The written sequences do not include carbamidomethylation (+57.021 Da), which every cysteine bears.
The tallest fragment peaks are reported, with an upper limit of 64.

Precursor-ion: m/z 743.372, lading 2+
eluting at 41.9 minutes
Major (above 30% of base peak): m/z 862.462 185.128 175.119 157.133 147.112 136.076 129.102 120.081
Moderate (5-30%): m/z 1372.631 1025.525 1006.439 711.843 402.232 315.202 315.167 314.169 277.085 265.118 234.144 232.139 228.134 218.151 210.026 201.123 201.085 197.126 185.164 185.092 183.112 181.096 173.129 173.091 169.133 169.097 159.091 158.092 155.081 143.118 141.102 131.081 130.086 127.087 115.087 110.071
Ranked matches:
#1 LAEM[Oxidation]YPTYVSPAK: 99%
Modifications: oxidation on M4
Theoretical neutral mass: 1484.7221 Da
Bond coverage: 9 of 12
Organism: Phaeocystis antarctica
Ions assigned:
129.10  y1-18
130.09  y1-17
136.08  imm. Y
141.10  internal PA-28
147.11  y1
157.13  a2
169.10  internal PA
173.09  internal AE-28
185.09  internal SP
185.13  b2
201.09  internal AE
201.12  y2-17
218.15  y2
265.12  internal TY
277.09  internal EM[Oxidation]
314.17  b3
315.20  y3
402.23  y4
862.46  y8
1025.53  y9
1372.63  y12

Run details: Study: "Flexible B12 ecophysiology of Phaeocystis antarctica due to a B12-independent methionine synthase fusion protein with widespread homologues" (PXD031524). Organism of origin: Phaeocystis antarctica. Protein digestion was performed with trypsin. The experiment used Q Exactive as its mass spectrometer.